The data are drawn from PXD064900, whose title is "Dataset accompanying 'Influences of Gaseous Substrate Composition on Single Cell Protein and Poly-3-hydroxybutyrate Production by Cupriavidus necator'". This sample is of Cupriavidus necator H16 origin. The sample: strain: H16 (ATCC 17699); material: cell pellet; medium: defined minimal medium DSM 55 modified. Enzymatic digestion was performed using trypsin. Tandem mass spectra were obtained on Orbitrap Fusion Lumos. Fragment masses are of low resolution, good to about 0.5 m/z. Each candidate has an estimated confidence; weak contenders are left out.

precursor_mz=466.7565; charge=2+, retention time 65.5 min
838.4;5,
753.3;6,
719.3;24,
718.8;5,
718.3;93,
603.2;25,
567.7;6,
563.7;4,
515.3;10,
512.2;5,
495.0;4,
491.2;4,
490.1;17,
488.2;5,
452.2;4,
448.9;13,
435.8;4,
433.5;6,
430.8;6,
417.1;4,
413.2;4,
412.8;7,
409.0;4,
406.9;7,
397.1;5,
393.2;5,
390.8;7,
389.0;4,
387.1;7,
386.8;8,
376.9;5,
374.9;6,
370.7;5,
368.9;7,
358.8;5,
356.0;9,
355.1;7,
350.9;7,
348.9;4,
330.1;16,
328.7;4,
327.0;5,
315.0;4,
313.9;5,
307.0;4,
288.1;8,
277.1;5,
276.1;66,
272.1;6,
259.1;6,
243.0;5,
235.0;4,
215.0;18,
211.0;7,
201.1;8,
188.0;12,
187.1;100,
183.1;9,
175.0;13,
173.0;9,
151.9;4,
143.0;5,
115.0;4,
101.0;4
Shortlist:
#1 TLDIVDTR | 0.99
PTMs: none | Elemental formula: C39H69N11O15 | Calculated monoisotopic mass: 931.4975 Da | Mass error: +1.1 ppm | Share of listed intensity explained: 52% | Bonds covered: 5 of 7 | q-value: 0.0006 | Protein: Argininosuccinate synthase (argG, Q0JY61) | Residues: 409-416 | Measured neutral mass: 931.498 Da
Interpreted peaks:
ion	m/z
y1	175.0
a2	187.1
b2	215.0
y2-NH3	259.1
y2	276.1
b3	330.1
y4	490.1
y4 13C	491.2
y5	603.2
y6	718.3